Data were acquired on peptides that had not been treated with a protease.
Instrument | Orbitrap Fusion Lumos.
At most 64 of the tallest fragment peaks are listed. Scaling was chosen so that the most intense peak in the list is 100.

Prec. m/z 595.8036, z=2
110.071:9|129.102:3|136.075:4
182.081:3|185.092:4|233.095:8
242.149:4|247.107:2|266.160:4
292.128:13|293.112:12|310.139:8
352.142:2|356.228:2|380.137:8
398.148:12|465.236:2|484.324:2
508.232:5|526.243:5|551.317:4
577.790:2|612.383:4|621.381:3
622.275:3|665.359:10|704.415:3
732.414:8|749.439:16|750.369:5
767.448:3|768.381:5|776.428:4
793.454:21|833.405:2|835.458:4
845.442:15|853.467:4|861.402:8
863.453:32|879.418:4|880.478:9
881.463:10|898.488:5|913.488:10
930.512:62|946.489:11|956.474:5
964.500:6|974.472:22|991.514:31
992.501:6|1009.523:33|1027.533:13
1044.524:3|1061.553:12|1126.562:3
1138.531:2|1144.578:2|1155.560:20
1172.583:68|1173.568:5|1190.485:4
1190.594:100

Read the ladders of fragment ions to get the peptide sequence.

Since the precursor at m/z 595.8036 has charge 2+, its neutral mass is 1189.593 Da.

y fragments, read from the C-terminus, starting with one water and one proton (19.018):
y1 182.081: +163.063 = Y
y2 310.139: +128.058 = Q
y4 551.317: +241.178 = a gap consistent with K + L/I
y5 665.359: +114.042 = N
y6 793.454: +128.095 = K
y7 930.512: +137.058 = H
y8 1061.553: +131.041 = M
Whole peptide (MH+) minus the last y ion: 129.05 = E

The b ions, taken from the N-terminus, build up from a proton (1.007):
b ion 398.148: +397.141 = a gap, not read here
b ion 526.243: +128.095 = K
b ion 768.381: +242.138 = a gap consistent with E + L/I, or K + N
b ion 881.463: +113.082 = L/I
b ion 1009.523: +128.060 = Q
Subtract the last b ion from the whole peptide (MH+, less water): 163.07 = Y

b 768.381 plus y 551.317 differs from the neutral mass plus two protons by 128.09 = K

It matches EMHKNKLQY, which is 1189.591 Da by calculation. The steps do not tell L from I, so the letters chosen there are not shown by the ladders.

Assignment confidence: 99%
Fragment ions: 110.07 -> H immonium | 136.08 -> Y immonium | 182.08 -> y1 | 233.10 -> a2 | 242.15 -> int. LQ | 266.16 -> int. HK | 292.13 -> y2-H2O | 293.11 -> y2-NH3 | 310.14 -> y2 | 356.23 -> int. NKL | 380.14 -> b3-H2O | 398.15 -> b3 | 484.32 -> int. KNKL | 508.23 -> b4-H2O | 526.24 -> b4 | 551.32 -> y4 | 622.28 -> b5-H2O | 665.36 -> y5 | 750.37 -> b6-H2O | 768.38 -> b6 | 776.43 -> y6-NH3 | 793.45 -> y6 | 853.47 -> a7 | 863.45 -> b7-H2O | 881.46 -> b7 | 913.49 -> y7-NH3 | 930.51 -> y7 | 991.51 -> b8-H2O | 992.50 -> b8-NH3 | 1009.52 -> b8 | 1044.52 -> y8-NH3 | 1061.55 -> y8 | 1190.59 -> precursor